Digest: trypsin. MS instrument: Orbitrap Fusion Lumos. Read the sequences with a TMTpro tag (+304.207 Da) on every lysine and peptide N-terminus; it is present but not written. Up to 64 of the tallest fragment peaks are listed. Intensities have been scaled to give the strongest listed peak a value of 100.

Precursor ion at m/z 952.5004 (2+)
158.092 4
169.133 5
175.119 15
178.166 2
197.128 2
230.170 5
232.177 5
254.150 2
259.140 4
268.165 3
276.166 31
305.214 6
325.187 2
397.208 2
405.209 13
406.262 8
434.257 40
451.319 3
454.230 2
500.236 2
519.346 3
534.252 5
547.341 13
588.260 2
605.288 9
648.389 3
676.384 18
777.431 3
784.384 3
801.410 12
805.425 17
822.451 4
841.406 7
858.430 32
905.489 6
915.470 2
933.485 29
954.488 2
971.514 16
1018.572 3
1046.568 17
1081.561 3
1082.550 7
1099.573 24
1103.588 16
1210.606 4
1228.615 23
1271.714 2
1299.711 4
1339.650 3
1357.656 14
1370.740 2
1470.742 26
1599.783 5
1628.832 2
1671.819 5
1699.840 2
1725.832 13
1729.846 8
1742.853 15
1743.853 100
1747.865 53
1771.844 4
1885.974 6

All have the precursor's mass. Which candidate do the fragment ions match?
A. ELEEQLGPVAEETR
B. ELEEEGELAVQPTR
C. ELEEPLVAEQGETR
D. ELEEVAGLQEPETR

Option A. A count of matched b and y ions gives 22 for A, 11 for B, 12 for C and 12 for D.

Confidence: firm, 99%
Fragment assignments: b1 at 434.257 | y8 at 858.430 | y2 at 276.166 | b5 at 933.485 | y13 at 1470.742 | y10 at 1099.573 | y11 at 1228.615 | b3 at 676.384 | b4 at 805.425 | b6 at 1046.568 | y9 at 971.514 | b7 at 1103.588 | y1 at 175.119 | y12 at 1357.656 | b2 at 547.341 | y3 at 405.209 | y7 at 801.410 | y5 at 605.288 | a1 at 406.262 | y10-NH3 at 1082.550 | y8-NH3 at 841.406 | a5 at 905.489 | cleaved tag at 305.214 | internal PV-CO at 169.133 | y4 at 534.252 | b9 at 1299.711 | y11-H2O at 1210.606 | y2-NH3 at 259.140 | y1-NH3 at 158.092 | y7-NH3 at 784.384 | y12-H2O at 1339.650 | y10-H2O at 1081.561 | a3 at 648.389 | a2 at 519.346 | a4 at 777.431 | a6 at 1018.572 | internal LGP at 268.165 | b5-H2O at 915.470 | internal PVAE at 397.208 | internal PV at 197.128 | y5-NH3 at 588.260 | b12 at 1628.832 | internal LEEQ at 500.236 | y9-NH3 at 954.488 | internal GPV at 254.150 | b10 at 1370.740 | internal GPVA at 325.187 | a9 at 1271.714